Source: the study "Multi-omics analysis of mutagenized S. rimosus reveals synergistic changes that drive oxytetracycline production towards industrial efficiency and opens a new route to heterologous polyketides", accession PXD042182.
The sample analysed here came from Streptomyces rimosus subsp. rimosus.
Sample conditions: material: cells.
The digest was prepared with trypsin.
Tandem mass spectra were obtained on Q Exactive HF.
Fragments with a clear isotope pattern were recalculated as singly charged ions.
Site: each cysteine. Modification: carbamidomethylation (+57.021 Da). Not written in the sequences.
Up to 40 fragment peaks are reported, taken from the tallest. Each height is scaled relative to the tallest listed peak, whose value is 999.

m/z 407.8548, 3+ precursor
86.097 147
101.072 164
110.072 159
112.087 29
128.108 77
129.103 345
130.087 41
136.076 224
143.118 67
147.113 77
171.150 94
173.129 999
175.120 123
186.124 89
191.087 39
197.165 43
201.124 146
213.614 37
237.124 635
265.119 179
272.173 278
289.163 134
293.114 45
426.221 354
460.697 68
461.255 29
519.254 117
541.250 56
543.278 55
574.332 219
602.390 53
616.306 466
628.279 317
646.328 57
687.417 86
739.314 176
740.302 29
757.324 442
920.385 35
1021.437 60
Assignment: TVTYESDHGGR
Estimated probability: 0.99
PTMs: none; Molecular formula: C50H76N16O20; Calculated monoisotopic mass: 1220.5422 Da; Matched intensity: 63%; Stretches of unproven order: T1-V2
Assignments: immonium H = 110.072; immonium R-NH3 = 112.087; immonium Y = 136.076; a(2) = 173.129; y(1) = 175.120; b(2) = 201.124; y(4)^2 = 213.614; int TY-CO = 237.124; int TY = 265.119; y(3) = 289.163; int YE = 293.114; y(4) = 426.221; y(8)^2 = 460.697; y(5) = 541.250; y(6) = 628.279; y(7)-H2O = 739.314; y(7)-NH3 = 740.302; y(7) = 757.324; y(8) = 920.385; y(9) = 1021.437